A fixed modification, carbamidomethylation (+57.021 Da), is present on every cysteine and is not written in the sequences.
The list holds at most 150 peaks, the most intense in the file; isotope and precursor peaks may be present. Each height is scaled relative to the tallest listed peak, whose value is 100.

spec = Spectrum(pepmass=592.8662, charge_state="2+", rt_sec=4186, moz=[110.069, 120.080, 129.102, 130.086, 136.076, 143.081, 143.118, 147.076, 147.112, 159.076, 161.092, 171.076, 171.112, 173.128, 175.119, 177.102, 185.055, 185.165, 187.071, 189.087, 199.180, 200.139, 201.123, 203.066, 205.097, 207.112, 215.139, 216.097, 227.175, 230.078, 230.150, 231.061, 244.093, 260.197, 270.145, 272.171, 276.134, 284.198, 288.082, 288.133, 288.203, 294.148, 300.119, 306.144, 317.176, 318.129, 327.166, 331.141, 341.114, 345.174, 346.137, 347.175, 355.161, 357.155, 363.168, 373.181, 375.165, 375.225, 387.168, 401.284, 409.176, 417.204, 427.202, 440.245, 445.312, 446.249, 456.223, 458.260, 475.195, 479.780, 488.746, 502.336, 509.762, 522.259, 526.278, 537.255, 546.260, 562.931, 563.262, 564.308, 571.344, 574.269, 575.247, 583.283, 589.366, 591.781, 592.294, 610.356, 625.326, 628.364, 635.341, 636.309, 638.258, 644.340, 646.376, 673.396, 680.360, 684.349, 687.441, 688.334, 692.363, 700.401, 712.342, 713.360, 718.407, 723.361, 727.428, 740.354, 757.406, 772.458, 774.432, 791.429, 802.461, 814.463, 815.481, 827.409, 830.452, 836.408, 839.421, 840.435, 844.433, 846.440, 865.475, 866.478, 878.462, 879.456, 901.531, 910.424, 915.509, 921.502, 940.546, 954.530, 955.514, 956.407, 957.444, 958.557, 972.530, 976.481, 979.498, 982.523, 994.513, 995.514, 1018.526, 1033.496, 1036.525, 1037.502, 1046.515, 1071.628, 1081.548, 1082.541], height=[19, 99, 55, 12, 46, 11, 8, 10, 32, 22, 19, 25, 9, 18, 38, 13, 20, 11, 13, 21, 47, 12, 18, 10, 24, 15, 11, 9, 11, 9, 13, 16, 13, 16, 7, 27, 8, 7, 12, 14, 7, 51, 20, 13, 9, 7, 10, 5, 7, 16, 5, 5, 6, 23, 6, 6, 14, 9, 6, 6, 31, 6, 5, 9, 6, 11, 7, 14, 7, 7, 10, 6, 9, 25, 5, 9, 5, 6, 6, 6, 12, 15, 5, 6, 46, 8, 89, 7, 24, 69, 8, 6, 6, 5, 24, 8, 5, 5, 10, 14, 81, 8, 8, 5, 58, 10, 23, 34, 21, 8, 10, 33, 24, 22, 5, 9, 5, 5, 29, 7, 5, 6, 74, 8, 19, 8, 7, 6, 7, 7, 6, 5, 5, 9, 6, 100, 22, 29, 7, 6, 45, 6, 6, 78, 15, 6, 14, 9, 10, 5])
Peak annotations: 129.102 [y1-H2O] | 130.086 [y1-NH3] | 147.112 [y1] | 199.180 [a2] | 227.175 [b2] | 284.198 [b3] | 445.312 [y4] | 479.780 [y9^2+] | 687.441 [y6] | 802.461 [y7] | 901.531 [y8] | 940.546 [y9-H2O] | 958.557 [y9] | 1071.628 [y10]
Candidate peptides:
1. LIGVDLEGLKK	90%
PTMs: none; Elemental formula: C54H97N13O16; Calculated monoisotopic mass: 1183.7176 Da; Precursor error: +0.2 ppm; Intensity explained: 13%; Bond coverage: 7 of 10; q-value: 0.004; Source protein: RIB43A-like with coiled-coils protein 2 (g.22082, A0A1B6EV17); Residues: 34-44; Precursor neutral mass: 1183.718 Da; Order taken from the database: L6-E7, G8-K10
Likely co-fragmented peptide: FGTSVGLLDM[Oxidation]K/2 at m/z 592.31, with 205.097 [b2] | 294.148 [y2] | 306.144 [b3] | 409.176 [y3] | 522.259 [y4] | 635.341 [y5] | 692.363 [y6] | 791.429 [y7] | 878.462 [y8]

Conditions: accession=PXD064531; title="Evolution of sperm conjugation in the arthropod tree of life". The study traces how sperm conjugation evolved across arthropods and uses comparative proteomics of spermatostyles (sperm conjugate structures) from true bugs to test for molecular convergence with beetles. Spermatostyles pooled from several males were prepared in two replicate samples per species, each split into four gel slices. Sample details: organism: Cuerna striata; material: spermatostyles (pooled from several males); extract: SDS-PAGE gel slice, in-gel tryptic digest; fraction: gel slice 4. Proteins were subjected to digestion with trypsin. Instrument for these spectra: Orbitrap Fusion Lumos.